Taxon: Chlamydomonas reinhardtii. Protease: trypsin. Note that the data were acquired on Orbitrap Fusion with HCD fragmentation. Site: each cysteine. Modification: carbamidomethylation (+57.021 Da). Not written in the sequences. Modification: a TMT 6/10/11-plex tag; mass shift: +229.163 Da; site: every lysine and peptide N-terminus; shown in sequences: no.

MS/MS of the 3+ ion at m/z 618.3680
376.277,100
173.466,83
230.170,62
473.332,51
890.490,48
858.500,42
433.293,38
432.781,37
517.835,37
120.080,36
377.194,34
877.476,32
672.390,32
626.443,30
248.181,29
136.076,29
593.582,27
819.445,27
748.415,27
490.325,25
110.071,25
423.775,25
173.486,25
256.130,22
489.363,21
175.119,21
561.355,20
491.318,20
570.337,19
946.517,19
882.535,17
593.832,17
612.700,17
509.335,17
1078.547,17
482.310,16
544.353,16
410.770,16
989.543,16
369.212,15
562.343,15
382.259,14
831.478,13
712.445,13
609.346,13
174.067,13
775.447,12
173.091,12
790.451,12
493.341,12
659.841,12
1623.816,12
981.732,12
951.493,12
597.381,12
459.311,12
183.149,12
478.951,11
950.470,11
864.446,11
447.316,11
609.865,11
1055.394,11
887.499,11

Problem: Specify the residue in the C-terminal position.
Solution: Lysine (K).

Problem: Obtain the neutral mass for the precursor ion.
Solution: The m/z less the proton mass (1.00728), all multiplied by 3, is 1852.082 Da.

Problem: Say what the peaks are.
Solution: 110.071 H immonium, 230.170 whole tag, 376.277 y1, 382.259 b5 2+, 423.775 b6-H2O 2+, 432.781 b6 2+, 482.310 b7 2+, 517.835 b8 2+, 544.353 b9-H2O 2+, 562.343 y3, 612.700 prec-NH3 3+, 626.443 b4, 748.415 y5, 819.445 y6, 890.490 y7, 989.543 y8

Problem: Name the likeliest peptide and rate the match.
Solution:
1. LGLLHTVAAEGGEK | near certain

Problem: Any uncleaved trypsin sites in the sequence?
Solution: There are none.

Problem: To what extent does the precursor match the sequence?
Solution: That is an error of -0.1 ppm, since the calculated m/z is 618.3681.

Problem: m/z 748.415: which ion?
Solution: m/z 748.415 = y5; the last 5 residues (EGGEK), charge 1+.

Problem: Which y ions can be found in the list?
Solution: y1, y3, y5, y6, y7 and y8.